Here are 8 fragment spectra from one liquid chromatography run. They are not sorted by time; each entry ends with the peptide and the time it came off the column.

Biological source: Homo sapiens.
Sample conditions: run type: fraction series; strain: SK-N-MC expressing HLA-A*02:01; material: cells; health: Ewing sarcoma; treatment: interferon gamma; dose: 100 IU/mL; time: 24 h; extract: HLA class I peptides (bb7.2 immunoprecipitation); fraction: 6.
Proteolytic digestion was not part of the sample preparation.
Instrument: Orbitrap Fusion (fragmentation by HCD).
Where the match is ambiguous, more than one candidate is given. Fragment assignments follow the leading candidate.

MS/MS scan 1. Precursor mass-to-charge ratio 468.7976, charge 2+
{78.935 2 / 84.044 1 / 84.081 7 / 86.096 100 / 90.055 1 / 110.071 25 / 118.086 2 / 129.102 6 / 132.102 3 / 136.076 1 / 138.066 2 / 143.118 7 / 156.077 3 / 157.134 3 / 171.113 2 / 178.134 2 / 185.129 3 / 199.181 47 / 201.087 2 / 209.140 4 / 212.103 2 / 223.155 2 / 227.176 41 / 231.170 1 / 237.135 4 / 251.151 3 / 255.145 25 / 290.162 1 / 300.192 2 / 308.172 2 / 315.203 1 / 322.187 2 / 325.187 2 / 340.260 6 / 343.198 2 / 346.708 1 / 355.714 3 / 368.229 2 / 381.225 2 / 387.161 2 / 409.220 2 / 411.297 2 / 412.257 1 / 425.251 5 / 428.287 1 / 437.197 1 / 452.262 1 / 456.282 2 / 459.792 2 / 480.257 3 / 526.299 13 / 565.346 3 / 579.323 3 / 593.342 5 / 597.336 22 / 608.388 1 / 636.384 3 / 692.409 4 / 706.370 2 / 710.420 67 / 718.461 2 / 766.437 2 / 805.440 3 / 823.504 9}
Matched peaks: y1 +V at 118.086, y2 +H at 255.145, y3 +L at 368.229, y4 +G at 425.251, y5 +T at 526.299, y6 +A at 597.336, y7 +L at 710.420, y7²⁺ at 355.714, y8 +L at 823.504, y8²⁺ at 412.257, b2 +IL at 227.176, b3 +L at 340.260, b4 +A at 411.297, y2-H2O at 237.135, y6-H2O at 579.323, y7-H2O at 692.409, y7-H2O²⁺ at 346.708, a2 at 199.181, p-H2O²⁺ at 459.792, internal-GL-CO at 143.118, internal-LA-CO at 157.134, internal-GL at 171.113, internal-LA at 185.129, internal-LH-CO at 223.155, internal-LH at 251.151, internal-GLH at 308.172, internal-LATG at 343.198, internal-TGLH at 409.220, Imm-L/I at 86.096, Imm-H at 110.071
Potential peptides:
#1 ILLATGLHV 0.99
tR = 73.3 min

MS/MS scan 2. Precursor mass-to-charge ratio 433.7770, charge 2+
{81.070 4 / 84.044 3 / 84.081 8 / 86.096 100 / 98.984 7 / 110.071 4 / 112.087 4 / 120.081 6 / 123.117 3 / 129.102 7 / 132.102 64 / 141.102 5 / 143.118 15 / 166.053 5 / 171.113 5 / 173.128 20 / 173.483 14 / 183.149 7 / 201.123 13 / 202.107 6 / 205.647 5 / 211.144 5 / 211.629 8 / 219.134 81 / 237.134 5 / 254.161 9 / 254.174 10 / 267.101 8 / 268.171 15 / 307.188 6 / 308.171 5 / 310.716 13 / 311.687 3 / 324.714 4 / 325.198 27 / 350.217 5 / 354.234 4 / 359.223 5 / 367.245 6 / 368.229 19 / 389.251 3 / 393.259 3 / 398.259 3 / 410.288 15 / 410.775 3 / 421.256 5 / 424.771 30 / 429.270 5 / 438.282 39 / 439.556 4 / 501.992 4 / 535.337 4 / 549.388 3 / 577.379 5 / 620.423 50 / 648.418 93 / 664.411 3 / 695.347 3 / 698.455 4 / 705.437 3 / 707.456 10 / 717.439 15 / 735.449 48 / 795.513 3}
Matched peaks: y1 +L at 132.102, y2 +S at 219.134, y4 +PL at 429.270, y6 +RL at 698.455, y7 +P at 795.513, y7²⁺ at 398.259, b3 +APR at 325.198, b4 +L at 438.282, b5 +P at 535.337, b5²⁺ at 268.171, b6 +L at 648.418, b6²⁺ at 324.714, b7 +S at 735.449, b7²⁺ at 368.229, y2-H2O at 201.123, y7-H2O²⁺ at 389.251, b3-H2O at 307.188, b3-NH3 at 308.171, b4-NH3 at 421.256, b7-H2O at 717.439, b7-H2O²⁺ at 359.223, a2 at 141.102, a4 at 410.288, a6 at 620.423, a7 at 707.456, p-H2O²⁺ at 424.771, internal-LP-CO at 183.149, internal-LP at 211.144, internal-PR at 254.161, internal-PRL at 367.245, internal-PRLPL at 577.379, internal-PRLPLS at 664.411, Imm-L/I at 86.096, Imm-R-NH3 at 112.087
Potential peptides:
#1 APRLPLSL 0.99
tR = 71.2 min

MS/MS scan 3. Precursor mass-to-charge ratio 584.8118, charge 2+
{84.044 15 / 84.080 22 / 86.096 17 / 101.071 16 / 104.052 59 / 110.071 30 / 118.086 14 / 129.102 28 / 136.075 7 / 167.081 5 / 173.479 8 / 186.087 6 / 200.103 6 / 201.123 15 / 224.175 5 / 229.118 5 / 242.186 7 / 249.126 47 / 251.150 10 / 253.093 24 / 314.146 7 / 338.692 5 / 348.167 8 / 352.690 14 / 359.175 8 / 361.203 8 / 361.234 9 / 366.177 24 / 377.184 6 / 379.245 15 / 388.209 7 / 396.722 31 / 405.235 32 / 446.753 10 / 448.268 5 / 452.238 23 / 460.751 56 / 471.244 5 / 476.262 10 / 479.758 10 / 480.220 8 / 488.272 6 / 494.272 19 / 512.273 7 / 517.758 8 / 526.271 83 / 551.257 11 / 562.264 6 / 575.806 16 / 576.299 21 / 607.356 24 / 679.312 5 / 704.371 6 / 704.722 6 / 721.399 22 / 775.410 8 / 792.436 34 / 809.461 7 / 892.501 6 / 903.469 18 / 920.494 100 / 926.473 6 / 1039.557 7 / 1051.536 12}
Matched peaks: y1 +V at 118.086, y2 +M at 249.126, y3 +Q at 377.184, y5 +NA at 562.264, b2 +KL at 242.186, b3 +H at 379.245, b4 +D at 494.272, b5 +I at 607.356, b6 +N at 721.399, b6²⁺ at 361.203, b7 +A at 792.436, b7²⁺ at 396.722, b8 +Q at 920.494, b8²⁺ at 460.751, b9 +M at 1051.536, b9²⁺ at 526.271, y3-H2O at 359.175, b2-H2O at 224.175, b3-H2O at 361.234, b4-H2O at 476.262, b6-NH3 at 704.371, b6-NH3²⁺ at 352.690, b7-NH3 at 775.410, b7-NH3²⁺ at 388.209, b8-NH3 at 903.469, b8-NH3²⁺ at 452.238, b9-NH3²⁺ at 517.758, a8 at 892.501, p-H2O²⁺ at 575.806, p-NH3²⁺ at 576.299, internal-NA at 186.087, internal-AQ at 200.103, internal-DI-CO at 201.123, internal-DI at 229.118, internal-LH at 251.150, internal-HD at 253.093, internal-NAQ at 314.146, internal-LHD at 366.177, internal-HDIN at 480.220, Imm-Q-NH3 at 84.044, Imm-K-NH3 at 84.080, Imm-L/I at 86.096, Imm-Q at 101.071, Imm-M at 104.052, Imm-H at 110.071
Potential peptides:
#1 KLHDINAQMV 0.99
tR = 41.3 min

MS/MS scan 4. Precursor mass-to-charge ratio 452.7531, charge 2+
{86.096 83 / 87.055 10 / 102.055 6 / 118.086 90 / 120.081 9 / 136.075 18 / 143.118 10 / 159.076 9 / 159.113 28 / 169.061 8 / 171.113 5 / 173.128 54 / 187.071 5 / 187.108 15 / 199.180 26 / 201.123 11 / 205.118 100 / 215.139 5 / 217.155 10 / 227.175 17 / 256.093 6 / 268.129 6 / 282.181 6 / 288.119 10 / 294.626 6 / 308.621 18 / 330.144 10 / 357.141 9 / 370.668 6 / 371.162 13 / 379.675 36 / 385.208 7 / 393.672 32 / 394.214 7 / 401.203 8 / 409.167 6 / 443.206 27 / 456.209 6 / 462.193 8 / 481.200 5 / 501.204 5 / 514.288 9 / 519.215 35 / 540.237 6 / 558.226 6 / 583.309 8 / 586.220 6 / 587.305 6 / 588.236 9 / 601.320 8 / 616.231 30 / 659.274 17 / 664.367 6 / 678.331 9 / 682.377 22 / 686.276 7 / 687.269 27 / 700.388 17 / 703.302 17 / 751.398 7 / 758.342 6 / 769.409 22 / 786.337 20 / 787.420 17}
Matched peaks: y1 +V at 118.086, y2 +S at 205.118, y7 at 678.331, b2 +IL at 227.175, b5 +TGE at 514.288, b6 +S at 601.320, b7 +V at 700.388, b8 +S at 787.420, y2-H2O at 187.108, b6-H2O at 583.309, b7-H2O at 682.377, b8-H2O at 769.409, a2 at 199.180, internal-TG at 159.076, internal-GE-H2O at 169.061, internal-GE at 187.071, internal-LT at 215.139, internal-TGE at 288.119, internal-LTGE at 401.203, Imm-L/I at 86.096, Imm-E at 102.055
Potential peptides:
#1 ILTGESVSV 0.99
tR = 61.1 min

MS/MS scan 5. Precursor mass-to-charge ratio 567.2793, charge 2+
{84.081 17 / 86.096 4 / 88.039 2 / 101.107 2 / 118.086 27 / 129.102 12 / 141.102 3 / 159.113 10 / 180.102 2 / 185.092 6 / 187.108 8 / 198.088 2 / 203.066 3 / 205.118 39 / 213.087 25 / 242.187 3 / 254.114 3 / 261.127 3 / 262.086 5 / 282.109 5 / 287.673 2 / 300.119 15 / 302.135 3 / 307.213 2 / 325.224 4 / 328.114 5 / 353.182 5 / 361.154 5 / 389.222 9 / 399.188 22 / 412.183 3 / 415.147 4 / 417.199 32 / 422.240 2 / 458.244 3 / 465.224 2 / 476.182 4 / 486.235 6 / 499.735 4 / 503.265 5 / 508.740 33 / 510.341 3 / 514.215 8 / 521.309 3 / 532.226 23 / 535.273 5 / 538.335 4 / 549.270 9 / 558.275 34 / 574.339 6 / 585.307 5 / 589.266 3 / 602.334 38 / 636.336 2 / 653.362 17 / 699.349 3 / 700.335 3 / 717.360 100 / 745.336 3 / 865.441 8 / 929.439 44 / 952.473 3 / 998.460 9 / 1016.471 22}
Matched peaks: y1 +V at 118.086, y2 +S at 205.118, y4 +PD at 417.199, y5 +D at 532.226, y7 +NV at 745.336, b2 +KL at 242.187, b3 +M(ox) at 389.222, b4 +N at 503.265, b5 +V at 602.334, b6 +D at 717.360, b8 +PD at 929.439, b8²⁺ at 465.224, b9 +S at 1016.471, b9²⁺ at 508.740, y2-H2O at 187.108, y3-H2O at 302.135, y4-H2O at 399.188, y5-H2O at 514.215, b3-CH4SO at 325.224, b4-NH3 at 486.235, b5-CH4SO at 538.335, b5-NH3 at 585.307, b6-CH4SO at 653.362, b6-H2O at 699.349, b6-NH3 at 700.335, b8-CH4SO at 865.441, b9-CH4SO at 952.473, b9-H2O at 998.460, b9-H2O²⁺ at 499.735, a1 at 101.107, a5 at 574.339, p-H2O²⁺ at 558.275, internal-DP-CO at 185.092, internal-DS at 203.066, internal-DP at 213.087, internal-LM(ox) at 261.127, internal-M(ox)N at 262.086, internal-PDS-H2O at 282.109, internal-PDS at 300.119, internal-DPD at 328.114, internal-M(ox)NV at 361.154, internal-DPDS at 415.147, internal-M(ox)NVD at 476.182, Imm-K-NH3 at 84.081, Imm-L/I at 86.096, Imm-D at 88.039
Potential peptides:
#1 KLM(ox)NVDPDSV 0.99
tR = 38.8 min

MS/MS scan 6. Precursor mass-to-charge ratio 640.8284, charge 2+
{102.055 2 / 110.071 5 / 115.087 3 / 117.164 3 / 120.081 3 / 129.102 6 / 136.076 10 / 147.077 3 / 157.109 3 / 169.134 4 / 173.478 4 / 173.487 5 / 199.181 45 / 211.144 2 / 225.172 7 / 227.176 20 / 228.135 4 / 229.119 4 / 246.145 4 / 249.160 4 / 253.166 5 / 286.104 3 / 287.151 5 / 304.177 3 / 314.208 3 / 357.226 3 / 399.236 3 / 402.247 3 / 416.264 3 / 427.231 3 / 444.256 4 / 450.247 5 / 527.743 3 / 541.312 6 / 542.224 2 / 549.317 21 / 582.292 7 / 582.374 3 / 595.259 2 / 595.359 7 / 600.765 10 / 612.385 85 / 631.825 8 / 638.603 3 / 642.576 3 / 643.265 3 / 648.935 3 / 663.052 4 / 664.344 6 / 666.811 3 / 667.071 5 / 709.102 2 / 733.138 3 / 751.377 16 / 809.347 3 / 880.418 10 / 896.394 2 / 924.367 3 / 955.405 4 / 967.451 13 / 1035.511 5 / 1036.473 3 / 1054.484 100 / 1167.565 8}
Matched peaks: y2 +QV at 246.145, y3 +R at 402.247, y4 +F at 549.317, y5 +D at 664.344, y6 +S at 751.377, y7 +E at 880.418, y8 +S at 967.451, y9 +S at 1054.484, y9²⁺ at 527.743, y10 +I at 1167.565, b2 +II at 227.176, b3 +S at 314.208, b9 at 1035.511, b10²⁺ +Q at 582.292, y2-H2O at 228.135, y2-NH3 at 229.119, y9-H2O at 1036.473, a2 at 199.181, p-H2O²⁺ at 631.825, internal-FR at 304.177, Imm-E at 102.055, Imm-F at 120.081
Potential peptides:
#1 IISSESDFRQV 0.99
tR = 49.4 min

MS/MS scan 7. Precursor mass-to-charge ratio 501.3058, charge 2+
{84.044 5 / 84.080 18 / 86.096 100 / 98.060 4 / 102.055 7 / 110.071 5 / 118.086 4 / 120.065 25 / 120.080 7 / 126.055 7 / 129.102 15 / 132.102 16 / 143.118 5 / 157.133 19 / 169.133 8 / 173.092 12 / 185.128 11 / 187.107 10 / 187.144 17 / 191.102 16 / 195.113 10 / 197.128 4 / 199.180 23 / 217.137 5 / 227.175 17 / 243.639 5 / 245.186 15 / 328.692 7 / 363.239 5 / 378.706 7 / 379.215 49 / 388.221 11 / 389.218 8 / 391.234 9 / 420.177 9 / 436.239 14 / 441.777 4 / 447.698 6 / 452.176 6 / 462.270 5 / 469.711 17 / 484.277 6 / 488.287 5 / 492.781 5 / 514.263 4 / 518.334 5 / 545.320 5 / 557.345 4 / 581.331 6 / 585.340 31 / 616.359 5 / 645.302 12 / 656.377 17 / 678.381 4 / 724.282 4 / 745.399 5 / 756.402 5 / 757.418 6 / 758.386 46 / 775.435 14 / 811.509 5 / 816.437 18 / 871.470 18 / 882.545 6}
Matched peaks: y1 +T at 120.065, y2 +A at 191.102, y5 +PPV at 484.277, y6 +P at 581.331, y7 +P at 678.381, y8 +P at 775.435, b2 +LL at 227.175, b5 +PPP at 518.334, b8 +PPV at 811.509, b9 +A at 882.545, y1-H2O at 102.055, y2-H2O at 173.092, y8-H2O at 757.418, a2 at 199.180, internal-PPPP at 389.218, internal-PPPV at 391.234, internal-PPPVA at 462.270, internal-PPPPV at 488.287, internal-PPPPPV at 585.340, Imm-L/I at 86.096
Potential peptides:
#1 LLPPPPPVAT 0.99
tR = 69.3 min

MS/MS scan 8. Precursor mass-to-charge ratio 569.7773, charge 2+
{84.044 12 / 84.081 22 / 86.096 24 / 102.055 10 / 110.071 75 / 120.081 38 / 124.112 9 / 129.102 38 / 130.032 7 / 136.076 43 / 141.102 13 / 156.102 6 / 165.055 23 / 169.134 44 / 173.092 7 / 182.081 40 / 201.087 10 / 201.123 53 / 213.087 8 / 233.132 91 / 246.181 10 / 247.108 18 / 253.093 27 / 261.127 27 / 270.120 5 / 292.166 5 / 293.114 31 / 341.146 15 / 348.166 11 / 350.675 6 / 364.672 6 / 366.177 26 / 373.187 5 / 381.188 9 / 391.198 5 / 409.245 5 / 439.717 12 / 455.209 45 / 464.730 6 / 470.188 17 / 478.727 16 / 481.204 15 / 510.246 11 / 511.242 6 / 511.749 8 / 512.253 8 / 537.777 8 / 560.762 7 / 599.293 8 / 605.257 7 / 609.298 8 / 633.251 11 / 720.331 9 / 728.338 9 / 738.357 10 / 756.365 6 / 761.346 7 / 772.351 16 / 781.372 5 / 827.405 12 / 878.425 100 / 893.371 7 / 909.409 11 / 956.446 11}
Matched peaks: y2 +KV at 246.181, y3 +Y at 409.245, y6 +DQE at 781.372, y7 +P at 878.425, y7²⁺ at 439.717, b2 +M(ox)L at 261.127, b7 at 893.371, b8²⁺ +K at 511.242, a2 at 233.132, p-CH4SO²⁺ at 537.777, internal-PDQ at 341.146, internal-PDQE at 470.188, internal-PDQEY at 633.251, internal-PDQEYK at 761.346, Imm-E-H2O at 84.044, Imm-K-NH3 at 84.081, Imm-L/I at 86.096, Imm-E at 102.055, Imm-Y at 136.076
Potential peptides:
#1 M(ox)LPDQEYKV 0.99
Another precursor seems to contribute: DIHDKFAEY, 2+, precursor 569.27. Ions: y1 at 182.081, b3 at 366.177, b4 at 481.204, b5 at 609.298, b6 at 756.365, y6 at 772.351, b7 at 827.405, y7 at 909.409, b8 at 956.446
tR = 44.6 min